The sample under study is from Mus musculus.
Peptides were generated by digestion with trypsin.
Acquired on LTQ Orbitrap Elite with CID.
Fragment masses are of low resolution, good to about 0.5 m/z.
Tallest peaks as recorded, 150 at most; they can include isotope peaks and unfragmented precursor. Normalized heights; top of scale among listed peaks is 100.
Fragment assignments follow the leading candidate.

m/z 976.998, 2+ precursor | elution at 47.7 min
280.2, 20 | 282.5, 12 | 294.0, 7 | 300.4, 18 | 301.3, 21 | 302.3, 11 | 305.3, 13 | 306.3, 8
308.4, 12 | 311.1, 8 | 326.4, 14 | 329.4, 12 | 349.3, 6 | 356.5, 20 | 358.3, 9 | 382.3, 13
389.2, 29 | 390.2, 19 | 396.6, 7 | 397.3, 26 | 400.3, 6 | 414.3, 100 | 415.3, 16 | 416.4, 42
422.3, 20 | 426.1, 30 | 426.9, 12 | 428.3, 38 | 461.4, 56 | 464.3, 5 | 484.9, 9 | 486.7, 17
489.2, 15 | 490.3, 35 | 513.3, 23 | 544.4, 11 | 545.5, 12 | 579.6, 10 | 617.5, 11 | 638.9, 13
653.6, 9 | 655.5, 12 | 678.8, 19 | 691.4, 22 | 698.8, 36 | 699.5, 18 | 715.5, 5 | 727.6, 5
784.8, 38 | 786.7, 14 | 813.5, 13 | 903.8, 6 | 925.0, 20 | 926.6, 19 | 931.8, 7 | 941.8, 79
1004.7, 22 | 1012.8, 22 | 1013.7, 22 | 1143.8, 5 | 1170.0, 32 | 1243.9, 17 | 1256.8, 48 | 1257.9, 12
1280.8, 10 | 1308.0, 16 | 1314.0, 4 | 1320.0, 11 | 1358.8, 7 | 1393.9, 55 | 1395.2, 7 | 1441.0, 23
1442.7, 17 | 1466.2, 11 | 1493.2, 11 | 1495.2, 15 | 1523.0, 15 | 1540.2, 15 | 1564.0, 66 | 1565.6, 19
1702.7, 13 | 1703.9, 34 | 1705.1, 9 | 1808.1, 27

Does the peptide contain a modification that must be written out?
No.

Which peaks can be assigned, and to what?
461.4 y4
786.7 y7
1012.8 y9
1441.0 y13
1540.2 y14
414.3 b3
513.3 b4
698.8 b6
941.8 b8
1280.8 b11
1393.9 b12
1493.2 b13
1564.0 b14
655.5 y6-18
1523.0 y14-17
396.6 b3-18
415.3 b3 iso1

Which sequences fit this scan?
IHYVGQNEPELLVAHAY (confident, 99%)

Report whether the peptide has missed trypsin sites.
Zero missed sites.

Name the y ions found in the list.
y4, y7, y9, y13 and y14.

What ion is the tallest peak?
The signal at m/z 414.3 is annotated b3: the first 3 residues (IHY), charge 1+.